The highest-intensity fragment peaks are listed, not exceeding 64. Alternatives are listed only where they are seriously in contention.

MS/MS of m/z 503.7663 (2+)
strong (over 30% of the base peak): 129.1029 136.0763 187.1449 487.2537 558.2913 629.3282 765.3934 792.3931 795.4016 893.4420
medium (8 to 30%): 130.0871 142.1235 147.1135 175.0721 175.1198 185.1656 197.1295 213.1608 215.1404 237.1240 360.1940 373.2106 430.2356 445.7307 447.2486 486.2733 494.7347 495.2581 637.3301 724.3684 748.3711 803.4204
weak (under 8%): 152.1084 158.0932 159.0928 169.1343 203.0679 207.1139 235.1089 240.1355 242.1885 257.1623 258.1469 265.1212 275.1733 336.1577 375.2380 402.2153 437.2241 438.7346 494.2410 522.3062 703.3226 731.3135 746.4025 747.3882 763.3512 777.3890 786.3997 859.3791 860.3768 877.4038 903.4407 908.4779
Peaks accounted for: 147.1135 [y1 +K]; 373.2106 [y3 +PE]; 430.2356 [y4 +G]; 487.2537 [y5 +G]; 558.2913 [y6 +A]; 629.3282 [y7 +A]; 792.3931 [y8 +Y]; 893.4420 [y9 +T]; 215.1404 [b2 +IT]; 129.1029 [y1-H2O]; 130.0871 [y1-NH3]; 258.1469 [y2-H2O]; 197.1295 [b2-H2O]; 360.1940 [b3-H2O]; 187.1449 [a2]; 495.2581 [prec-NH3(2+)]; 207.1139 [internal-YA-CO]; 235.1089 [internal-YA]; 237.1240 [internal-TY-CO]; 265.1212 [internal-TY]; 336.1577 [internal-TYA]; 136.0763 [imm. Y]
Candidate peptides:
- ITYAAGGPEK: confident
Theoretical neutral mass: 1005.5131 Da; Mass error: +4.9 ppm; Intensity explained: 58%; Backbone bonds with an ion: 8 of 9; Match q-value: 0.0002; Order not fixed by the main ion series: P8-E9

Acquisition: Species: Acididesulfobacillus acetoxydans. The sample: strain: DSM 29876; material: cells; medium: anoxic basal medium with glycerol and yeast extract; time: mid-exponential phase; treatment: nitrate as electron acceptor (20 mM nitrate). The digestion used trypsin. For these measurements the instrument was Orbitrap Exploris 480 and fragmentation was done by HCD.